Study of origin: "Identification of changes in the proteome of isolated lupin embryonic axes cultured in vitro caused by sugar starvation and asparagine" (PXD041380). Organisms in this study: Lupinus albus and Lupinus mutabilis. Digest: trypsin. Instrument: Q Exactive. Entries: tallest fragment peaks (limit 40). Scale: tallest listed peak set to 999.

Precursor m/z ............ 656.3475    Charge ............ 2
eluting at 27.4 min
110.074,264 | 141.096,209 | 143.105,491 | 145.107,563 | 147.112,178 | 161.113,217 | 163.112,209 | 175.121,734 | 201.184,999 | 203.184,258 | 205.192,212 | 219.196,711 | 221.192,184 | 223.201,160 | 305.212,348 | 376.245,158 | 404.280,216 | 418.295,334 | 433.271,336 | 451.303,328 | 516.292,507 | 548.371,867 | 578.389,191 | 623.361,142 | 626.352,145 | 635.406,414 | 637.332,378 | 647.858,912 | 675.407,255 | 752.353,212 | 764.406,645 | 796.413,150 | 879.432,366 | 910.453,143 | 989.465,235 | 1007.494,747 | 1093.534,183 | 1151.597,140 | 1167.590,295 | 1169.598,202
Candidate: (itraq8)-QTFDNVQR
Assignment confidence: 0.90
Modifications: an iTRAQ 8-plex tag on the N-terminus; Precursor error: -6.2 ppm; Matched intensity: 18%; Backbone bonds with an ion: 4 of 7; Observed mass: 1310.680 Da
What each peak is: y1 (175.121) | y4 (516.292) | y7 (879.432) | b1 (433.271) | b4 (796.413) | b5 (910.453) | cleaved tag (305.212)